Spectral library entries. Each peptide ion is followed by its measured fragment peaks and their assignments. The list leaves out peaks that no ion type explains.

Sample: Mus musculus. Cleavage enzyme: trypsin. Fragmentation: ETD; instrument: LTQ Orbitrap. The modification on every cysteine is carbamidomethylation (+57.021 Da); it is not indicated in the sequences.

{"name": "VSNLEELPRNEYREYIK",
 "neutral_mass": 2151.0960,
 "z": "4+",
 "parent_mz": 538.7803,
 "mz_array": [131.094, 147.113, 204.134, 244.178, 260.196, 318.177, 407.241, 428.227, 431.261, 492.748, 528.295, 536.283, 549.770, 560.303, 585.316, 627.820, 649.837, 650.339, 650.665, 679.676, 689.346, 692.384, 693.391, 731.369, 731.871, 732.888, 797.409, 797.911, 809.420, 855.447, 856.453, 861.931, 873.941, 899.481, 918.472, 955.472, 975.494, 975.996, 984.491, 985.496, 1012.014, 1012.516, 1098.532, 1099.539, 1169.625, 1255.648, 1256.646, 1298.668, 1461.731, 1465.773, 1594.819, 1617.833, 1950.986],
 "intensity_array": [14, 11, 31, 13, 5, 11, 63, 21, 14, 100, 13, 86, 52, 83, 17, 21, 8, 9, 24, 11, 15, 20, 21, 15, 18, 17, 76, 84, 93, 11, 15, 13, 70, 19, 11, 19, 38, 74, 19, 39, 32, 45, 12, 27, 90, 6, 7, 21, 16, 6, 22, 7, 13],
 "label": ["z1", "y1", "c2", "z2", "y2", "c3", "z3", "z6 2+", "c4", "z7 2+", "c9 2+", "z4", "z8 2+", "c5", "c10 2+", "z9 2+", "c11 2+", "c11 2+ isotope", "z15 3+", "z16 3+", "c6", "z5", "z5+H", "c12 2+", "c12 2+ isotope", "z11 2+", "z12 2+", "z12 2+ isotope", "c13 2+", "z6", "z6+H", "z13 2+", "c14 2+", "c8", "z14 2+", "c15 2+", "z15 2+", "z15 2+ isotope", "z7", "z7+H", "c16 2+", "c16 2+ isotope", "z8", "z8+H", "c10", "z9+H", "z9+H isotope", "c11", "c12", "z11+H", "z12+H", "c13", "z15+H"]}
Reliability: 0.99

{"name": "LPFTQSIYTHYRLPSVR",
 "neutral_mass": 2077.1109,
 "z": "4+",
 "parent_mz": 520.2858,
 "mz_array": [159.100, 175.119, 228.170, 258.168, 345.200, 375.239, 437.754, 476.286, 506.284, 555.337, 556.807, 604.344, 638.339, 738.396, 762.900, 802.425, 804.460, 852.949, 867.968, 875.508, 911.486, 926.484, 961.018, 967.521, 1068.570, 1205.628, 1276.677, 1368.692, 1389.759, 1390.764, 1476.791, 1524.792, 1604.849, 1605.853, 1705.898, 1852.965, 1921.024],
 "intensity_array": [65, 13, 32, 15, 23, 34, 15, 46, 64, 75, 14, 50, 15, 51, 86, 61, 21, 35, 21, 10, 11, 37, 100, 11, 54, 23, 9, 7, 8, 10, 15, 12, 14, 16, 11, 11, 7],
 "label": ["z1", "y1", "c2", "z2", "z3", "c3", "z7 2+", "c4", "z8 2+", "z5", "z9 2+", "c5", "z10 2+", "z12 2+", "c12 2+", "z13 2+", "c7", "z14 2+", "c14 2+", "z7+H", "c15 2+", "z15 2+", "c16 2+", "c8", "c9", "c10", "z10+H", "c11", "z11+H", "z11+H isotope", "z12+H", "c12", "z13+H", "z13+H isotope", "z14+H", "z15+H", "c16"]}
Reliability: 0.99